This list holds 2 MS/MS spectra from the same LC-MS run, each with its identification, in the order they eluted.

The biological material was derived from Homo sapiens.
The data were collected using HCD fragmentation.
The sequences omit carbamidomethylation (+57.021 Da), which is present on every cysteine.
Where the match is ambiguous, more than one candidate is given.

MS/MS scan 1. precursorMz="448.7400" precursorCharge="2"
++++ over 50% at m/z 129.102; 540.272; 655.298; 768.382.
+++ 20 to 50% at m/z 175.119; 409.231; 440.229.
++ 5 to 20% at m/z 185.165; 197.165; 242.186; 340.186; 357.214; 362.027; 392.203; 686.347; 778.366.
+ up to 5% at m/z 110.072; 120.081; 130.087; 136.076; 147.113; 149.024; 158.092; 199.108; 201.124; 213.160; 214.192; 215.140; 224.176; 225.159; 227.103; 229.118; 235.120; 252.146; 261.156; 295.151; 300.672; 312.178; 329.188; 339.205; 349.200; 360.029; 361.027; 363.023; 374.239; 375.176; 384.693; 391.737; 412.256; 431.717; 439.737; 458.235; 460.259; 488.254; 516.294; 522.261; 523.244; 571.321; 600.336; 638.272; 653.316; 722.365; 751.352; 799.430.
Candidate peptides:
#1 KIDMPHR, 0.99
PTMs: none
Bond coverage: 6 of 6
Interpreted peaks:
110.07 immonium H
158.09 y1-NH3
175.12 y1
201.12 internal-ID-CO
214.19 a2
224.18 b2-H2O
225.16 b2-NH3
229.12 internal-ID
235.12 internal-PH
242.19 b2
295.15 y2-NH3
312.18 y2
339.21 b3-H2O
340.19 b3-NH3
357.21 b3
384.69 y6++
392.20 y3-NH3
409.23 y3
439.74 precursor-H2O++
440.23 precursor-NH3++
460.26 a4
488.25 b4
522.26 y4-H2O
523.24 y4-NH3
540.27 y4
638.27 y5-NH3
655.30 y5
722.37 b6
751.35 y6-NH3
768.38 y6

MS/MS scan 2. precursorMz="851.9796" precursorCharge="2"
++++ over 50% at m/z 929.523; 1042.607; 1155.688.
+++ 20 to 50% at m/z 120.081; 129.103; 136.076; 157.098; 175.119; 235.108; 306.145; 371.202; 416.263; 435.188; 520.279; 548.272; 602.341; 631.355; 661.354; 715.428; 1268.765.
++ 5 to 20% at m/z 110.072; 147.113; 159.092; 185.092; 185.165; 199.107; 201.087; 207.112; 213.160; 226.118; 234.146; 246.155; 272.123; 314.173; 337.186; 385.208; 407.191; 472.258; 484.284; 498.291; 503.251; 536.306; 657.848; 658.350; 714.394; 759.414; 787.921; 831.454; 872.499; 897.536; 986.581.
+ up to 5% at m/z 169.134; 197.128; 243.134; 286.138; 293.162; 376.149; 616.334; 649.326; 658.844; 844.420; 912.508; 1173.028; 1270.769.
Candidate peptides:
#1 YAAEIILGLQFLHSK, 0.99
PTMs: none
Bond coverage: 13 of 14
Interpreted peaks:
110.07 immonium H
120.08 immonium F
129.10 y1-H2O
136.08 immonium Y
147.11 y1
201.09 internal-AE
207.11 a2
234.15 y2
235.11 b2
243.13 internal-EI
272.12 internal-AAE
306.15 b3
314.17 internal-AEI
371.20 y3
385.21 internal-AAEI
407.19 a4
435.19 b4
484.28 y4
520.28 a5
548.27 b5
631.36 y5
661.35 b6
759.41 y6
831.45 b8
872.50 y7
929.52 y8
1042.61 y9
1155.69 y10
1268.77 y11